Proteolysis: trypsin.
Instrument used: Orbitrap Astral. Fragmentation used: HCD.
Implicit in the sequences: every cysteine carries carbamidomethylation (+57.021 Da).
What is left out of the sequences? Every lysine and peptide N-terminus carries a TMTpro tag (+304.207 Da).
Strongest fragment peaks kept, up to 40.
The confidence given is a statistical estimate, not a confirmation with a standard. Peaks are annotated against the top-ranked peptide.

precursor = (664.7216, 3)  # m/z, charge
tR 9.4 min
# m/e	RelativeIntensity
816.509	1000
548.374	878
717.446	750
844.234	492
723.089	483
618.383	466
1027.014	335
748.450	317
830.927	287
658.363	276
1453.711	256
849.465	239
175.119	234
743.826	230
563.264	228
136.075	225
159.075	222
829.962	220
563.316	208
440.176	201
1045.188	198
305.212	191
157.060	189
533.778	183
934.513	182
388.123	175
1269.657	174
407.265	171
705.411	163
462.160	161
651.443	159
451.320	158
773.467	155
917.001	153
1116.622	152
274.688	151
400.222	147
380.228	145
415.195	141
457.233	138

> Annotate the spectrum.
451.320 is y1 +K, 548.374 is y2 +P, 274.688 is y2++, 748.450 is y4 +AE, 934.513 is y6 +DA, 618.383 is b3 +AEL, 717.446 is b4 +V, 816.509 is b5 +V, 305.212 is whole tag

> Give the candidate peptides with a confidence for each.
AELVVIEDAAEPK - secure, 99%

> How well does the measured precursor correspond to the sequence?
Theoretical m/z = 664.7218, thus error = -0.3 ppm.

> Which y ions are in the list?
y1, y2, y4 and y6.